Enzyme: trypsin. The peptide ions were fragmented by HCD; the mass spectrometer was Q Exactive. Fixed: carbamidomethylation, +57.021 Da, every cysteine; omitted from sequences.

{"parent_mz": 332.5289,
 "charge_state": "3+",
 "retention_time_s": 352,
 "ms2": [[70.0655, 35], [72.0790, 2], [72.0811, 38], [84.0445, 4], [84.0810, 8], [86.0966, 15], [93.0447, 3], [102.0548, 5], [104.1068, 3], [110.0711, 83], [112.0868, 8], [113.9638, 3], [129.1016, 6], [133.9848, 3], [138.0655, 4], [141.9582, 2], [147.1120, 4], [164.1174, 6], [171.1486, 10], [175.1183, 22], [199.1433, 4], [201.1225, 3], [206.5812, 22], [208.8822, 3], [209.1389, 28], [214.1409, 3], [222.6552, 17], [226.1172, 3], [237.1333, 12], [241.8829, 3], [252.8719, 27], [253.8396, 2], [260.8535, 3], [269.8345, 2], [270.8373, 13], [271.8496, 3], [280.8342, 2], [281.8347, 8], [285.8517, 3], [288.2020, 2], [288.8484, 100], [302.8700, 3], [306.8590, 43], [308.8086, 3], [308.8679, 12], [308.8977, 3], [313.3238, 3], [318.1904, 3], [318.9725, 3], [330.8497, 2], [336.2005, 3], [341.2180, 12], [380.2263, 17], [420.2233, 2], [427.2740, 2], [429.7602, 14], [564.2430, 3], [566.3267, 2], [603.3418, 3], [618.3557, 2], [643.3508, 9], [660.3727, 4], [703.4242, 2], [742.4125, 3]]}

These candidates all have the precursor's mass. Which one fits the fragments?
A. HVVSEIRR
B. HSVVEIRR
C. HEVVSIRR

Candidate A.

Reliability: 98%
Explained peaks: {"Imm-H": 110.07, "Imm-V": 72.08, "a2": 209.14, "y1": 175.12, "y3++": 222.66, "y6++": 380.23, "Imm-L/I": 86.10, "y7++": 429.76, "b2": 237.13, "y5-NH3": 643.35, "Imm-R-NH3": 112.09, "Imm-E": 102.05, "Imm-E-H2O": 84.04, "y5": 660.37, "b3": 336.20, "b3-H2O": 318.19, "y6-NH3": 742.41, "y3-NH3++": 214.14, "y3-NH3": 427.27}